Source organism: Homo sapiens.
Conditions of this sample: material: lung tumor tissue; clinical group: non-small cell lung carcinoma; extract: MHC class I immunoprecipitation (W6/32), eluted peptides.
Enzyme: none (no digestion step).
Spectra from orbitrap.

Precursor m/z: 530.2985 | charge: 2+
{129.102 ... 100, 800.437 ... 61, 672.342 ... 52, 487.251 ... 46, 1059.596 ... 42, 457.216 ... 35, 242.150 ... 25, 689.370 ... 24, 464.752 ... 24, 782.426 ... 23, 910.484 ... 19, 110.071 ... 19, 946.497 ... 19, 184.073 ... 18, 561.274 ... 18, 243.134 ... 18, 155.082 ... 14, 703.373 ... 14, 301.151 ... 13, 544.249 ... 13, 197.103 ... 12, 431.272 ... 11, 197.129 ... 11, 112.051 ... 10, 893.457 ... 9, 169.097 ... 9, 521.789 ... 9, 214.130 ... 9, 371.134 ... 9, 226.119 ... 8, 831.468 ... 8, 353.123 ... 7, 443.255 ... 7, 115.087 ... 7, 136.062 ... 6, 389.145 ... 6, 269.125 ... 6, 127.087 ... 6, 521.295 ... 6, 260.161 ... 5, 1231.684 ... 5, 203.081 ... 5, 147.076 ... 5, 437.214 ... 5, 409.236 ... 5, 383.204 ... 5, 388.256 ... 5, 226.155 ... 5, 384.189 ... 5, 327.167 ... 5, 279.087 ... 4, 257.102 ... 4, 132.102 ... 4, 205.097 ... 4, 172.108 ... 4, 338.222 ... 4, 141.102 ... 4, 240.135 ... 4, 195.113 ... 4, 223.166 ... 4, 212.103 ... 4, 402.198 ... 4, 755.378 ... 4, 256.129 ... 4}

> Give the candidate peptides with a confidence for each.
GRQDSKKQL
Conf.: 99%

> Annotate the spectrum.
y1 132.102; y2 260.161; y3 388.256; b2 214.130; b4 457.216; b5 544.249; b6 672.342; b7 800.437; b8^2 464.752; y2-H2O 242.150; y2-NH3 243.134; b2-NH3 197.103; b7-H2O 782.426; b8-H2O 910.484; parent-H2O^2 521.295; parent-NH3^2 521.789; parent 1059.596

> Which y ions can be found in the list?
y1, y2 and y3.

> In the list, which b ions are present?
b2, b4, b5, b6, b7 and b8.

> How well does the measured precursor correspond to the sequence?
Taking 530.2989 as the calculated m/z, the error equals -0.8 ppm.